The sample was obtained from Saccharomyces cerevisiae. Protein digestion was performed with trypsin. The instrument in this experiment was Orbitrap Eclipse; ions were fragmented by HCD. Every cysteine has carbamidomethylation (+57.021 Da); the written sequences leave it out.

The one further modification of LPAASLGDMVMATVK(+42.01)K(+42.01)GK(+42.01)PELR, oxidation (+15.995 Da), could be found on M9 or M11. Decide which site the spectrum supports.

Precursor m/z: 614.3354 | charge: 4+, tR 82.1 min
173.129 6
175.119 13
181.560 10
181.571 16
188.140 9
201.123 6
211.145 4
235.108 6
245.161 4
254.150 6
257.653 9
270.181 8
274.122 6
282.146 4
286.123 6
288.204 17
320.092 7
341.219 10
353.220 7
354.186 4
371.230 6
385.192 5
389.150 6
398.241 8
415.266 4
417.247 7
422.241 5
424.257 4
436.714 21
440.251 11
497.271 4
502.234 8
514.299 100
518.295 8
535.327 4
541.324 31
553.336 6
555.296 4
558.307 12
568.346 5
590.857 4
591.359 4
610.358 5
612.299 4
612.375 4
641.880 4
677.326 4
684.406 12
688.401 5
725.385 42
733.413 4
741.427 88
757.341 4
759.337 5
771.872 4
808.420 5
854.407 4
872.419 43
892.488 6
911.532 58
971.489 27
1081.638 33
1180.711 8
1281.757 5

M9 fits b9+ at 872.419 and b10+ at 971.489; the alternative, M11, fails to. The peptide is LPAASLGDM(+15.99)VMATVK(+42.01)K(+42.01)GK(+42.01)PELR; the site is M9.

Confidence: highly likely
What each peak is: [(173.129, "internal SL-CO"), (175.119, "y1+"), (201.123, "internal SL"), (211.145, "b2+"), (257.653, "y4++"), (270.181, "internal VK(+42.01)"), (288.204, "y2+"), (320.092, "internal GDM(+15.99)"), (341.219, "internal K(+42.01)K(+42.01)"), (353.220, "b4+"), (371.230, "internal TVK(+42.01)"), (398.241, "internal K(+42.01)K(+42.01)G"), (417.247, "y3+"), (422.241, "b5-H2O+"), (440.251, "b5+"), (497.271, "y4-NH3+"), (514.299, "y4+"), (535.327, "b6-H2O+"), (541.324, "y8++"), (553.336, "b6+"), (568.346, "internal K(+42.01)K(+42.01)GK(+42.01)"), (590.857, "y9++"), (591.359, "y9++ 13C"), (610.358, "b7+"), (684.406, "y5+"), (725.385, "b8+"), (733.413, "y12-H2O++"), (741.427, "y6+"), (808.420, "b9-CH4SO+"), (854.407, "b9-H2O+"), (872.419, "b9+"), (911.532, "y7+"), (971.489, "b10+"), (1081.638, "y8+"), (1180.711, "y9+"), (1281.757, "y10+")]